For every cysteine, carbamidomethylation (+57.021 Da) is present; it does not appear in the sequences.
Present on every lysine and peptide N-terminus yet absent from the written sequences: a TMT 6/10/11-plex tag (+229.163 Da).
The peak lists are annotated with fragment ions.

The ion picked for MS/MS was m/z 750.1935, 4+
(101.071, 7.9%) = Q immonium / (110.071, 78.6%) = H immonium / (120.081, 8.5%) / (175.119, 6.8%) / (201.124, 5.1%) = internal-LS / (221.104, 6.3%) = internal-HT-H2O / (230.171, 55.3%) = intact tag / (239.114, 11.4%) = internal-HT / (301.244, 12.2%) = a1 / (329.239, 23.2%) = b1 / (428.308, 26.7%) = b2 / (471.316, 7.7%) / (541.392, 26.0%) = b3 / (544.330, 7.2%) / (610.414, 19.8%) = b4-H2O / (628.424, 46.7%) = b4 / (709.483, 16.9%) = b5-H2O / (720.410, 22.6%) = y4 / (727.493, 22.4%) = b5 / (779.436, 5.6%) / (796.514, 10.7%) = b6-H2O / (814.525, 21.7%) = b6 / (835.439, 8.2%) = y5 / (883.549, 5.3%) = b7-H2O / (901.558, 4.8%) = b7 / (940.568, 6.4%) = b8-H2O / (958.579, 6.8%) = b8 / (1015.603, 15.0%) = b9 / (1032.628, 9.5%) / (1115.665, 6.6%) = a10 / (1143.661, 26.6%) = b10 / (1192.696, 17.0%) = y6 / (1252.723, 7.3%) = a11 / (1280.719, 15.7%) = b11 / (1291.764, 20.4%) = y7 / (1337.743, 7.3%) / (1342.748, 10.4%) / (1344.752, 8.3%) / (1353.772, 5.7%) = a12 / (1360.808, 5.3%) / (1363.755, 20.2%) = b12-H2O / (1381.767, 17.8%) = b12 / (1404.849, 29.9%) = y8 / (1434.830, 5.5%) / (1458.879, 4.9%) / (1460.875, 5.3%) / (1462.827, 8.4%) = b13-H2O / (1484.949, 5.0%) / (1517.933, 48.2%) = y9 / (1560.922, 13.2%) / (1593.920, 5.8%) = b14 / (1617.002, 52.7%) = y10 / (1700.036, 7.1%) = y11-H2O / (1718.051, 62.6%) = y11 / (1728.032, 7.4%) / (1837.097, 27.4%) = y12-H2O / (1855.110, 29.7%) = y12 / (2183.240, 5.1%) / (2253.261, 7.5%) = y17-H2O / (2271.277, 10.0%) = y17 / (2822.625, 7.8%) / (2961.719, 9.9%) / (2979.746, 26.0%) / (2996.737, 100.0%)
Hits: {"VVLSVSSGGQHTVLLVKDKEQS": "99%"}
Modifications: only the fixed ones; Explained intensity: 77%; Cleavages seen: 18 of 21; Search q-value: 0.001; Protein's organism: Homo sapiens; Precursor neutral mass: 2996.745 Da; Order not shown by the fragments: K19-S22

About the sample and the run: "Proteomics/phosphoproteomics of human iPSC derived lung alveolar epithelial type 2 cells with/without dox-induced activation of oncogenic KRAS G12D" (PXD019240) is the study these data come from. Species: Homo sapiens. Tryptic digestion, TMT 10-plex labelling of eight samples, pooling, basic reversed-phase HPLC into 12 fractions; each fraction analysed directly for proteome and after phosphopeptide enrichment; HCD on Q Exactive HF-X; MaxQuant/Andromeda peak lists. The sample: strain: iPSC line with NKX2-1 GFP and SFTPC tdTomato reporters; material: iPSC-derived alveolar epithelial type 2 cells; genotype: doxycycline-inducible KRAS G12D in AAVS1; extract: whole proteome; tmt mix: doxycycline vs vehicle. Proteolysis: trypsin. Data were collected on Q Exactive HF-X. The peak lists were processed by MaxQuant, which moves fragments of known charge to their 1+ m/z.